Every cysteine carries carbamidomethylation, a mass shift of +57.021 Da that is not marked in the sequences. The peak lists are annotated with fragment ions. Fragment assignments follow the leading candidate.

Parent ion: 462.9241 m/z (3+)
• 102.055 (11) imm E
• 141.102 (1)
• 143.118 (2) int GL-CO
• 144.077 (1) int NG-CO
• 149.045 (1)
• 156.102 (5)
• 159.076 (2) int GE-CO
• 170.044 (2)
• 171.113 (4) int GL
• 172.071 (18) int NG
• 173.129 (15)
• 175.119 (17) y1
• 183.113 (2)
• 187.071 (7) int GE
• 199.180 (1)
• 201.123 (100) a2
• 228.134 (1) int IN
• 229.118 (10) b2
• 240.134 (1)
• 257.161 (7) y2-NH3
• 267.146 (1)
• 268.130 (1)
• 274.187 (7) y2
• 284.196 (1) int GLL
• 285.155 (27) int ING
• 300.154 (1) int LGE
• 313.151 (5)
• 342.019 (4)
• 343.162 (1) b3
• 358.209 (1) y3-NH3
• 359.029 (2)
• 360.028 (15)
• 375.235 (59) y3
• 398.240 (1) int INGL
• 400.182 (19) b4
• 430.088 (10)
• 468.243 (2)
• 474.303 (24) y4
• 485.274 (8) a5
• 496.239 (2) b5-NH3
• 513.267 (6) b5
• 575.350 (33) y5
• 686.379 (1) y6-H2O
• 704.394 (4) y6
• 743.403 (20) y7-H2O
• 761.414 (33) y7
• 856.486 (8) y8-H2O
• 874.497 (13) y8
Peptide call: DINGLLGETVTVR, very high
Modified residues: none; Molecular formula: C59H103N17O21; Theoretical neutral mass: 1385.7514 Da; Matched intensity: 87%; Cleavages seen: 11 of 12; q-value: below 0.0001; Protein match: Uncharacterized protein (NVIE_014250, A0A060HK41); Protein positions: 123-135; Organism: Nitrososphaera viennensis; Neutral mass: 1385.750 Da; Stretches of unproven order: D1-I2

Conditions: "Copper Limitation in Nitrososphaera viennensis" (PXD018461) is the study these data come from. The sample derives from Nitrososphaera viennensis EN76. Sample conditions: strain: EN76; material: cells; treatment: copper limitation (TETA chelator); time: 13 days; extract: TRIzol protein extract. Digestion: trypsin. The mass spectrometer was Q Exactive Plus. These are deconvoluted peaks, so an ion of higher charge, the precursor included, can appear at its 1+ m/z.